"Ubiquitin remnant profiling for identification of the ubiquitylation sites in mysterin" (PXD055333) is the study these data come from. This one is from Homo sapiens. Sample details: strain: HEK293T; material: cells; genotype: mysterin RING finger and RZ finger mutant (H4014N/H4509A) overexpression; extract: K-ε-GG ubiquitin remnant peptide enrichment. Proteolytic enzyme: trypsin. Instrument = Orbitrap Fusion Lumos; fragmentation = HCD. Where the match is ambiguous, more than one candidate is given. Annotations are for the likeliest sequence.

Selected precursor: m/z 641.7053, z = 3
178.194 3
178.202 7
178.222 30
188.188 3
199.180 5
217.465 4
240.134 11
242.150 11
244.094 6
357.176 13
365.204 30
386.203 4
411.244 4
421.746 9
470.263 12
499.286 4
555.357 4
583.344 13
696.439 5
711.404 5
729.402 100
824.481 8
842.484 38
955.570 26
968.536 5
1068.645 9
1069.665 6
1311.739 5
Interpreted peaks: b3-H2O 240.13, internal LQ 242.15, internal DQ 244.09, internal LDQ 357.18, y5^2 365.20, b4 386.20, y6^2 421.75, internal QILD 470.26, b5 499.29, y5 729.40, y6-H2O 824.48, y6 842.48, y7 955.57, b9 968.54, y8 1068.65, y10 1311.74
Candidate: GSLQILDQLLLPK(gg)QSR
Match confidence: 90%
Mods: a diglycine remnant of ubiquitin on K13
Formula: C84H147N25O26
Cleavages seen: 7 of 15
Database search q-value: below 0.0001
Precursor neutral mass: 1922.094 Da
Residues the ladder does not order: G1-Q4, D7-Q8, P12-R16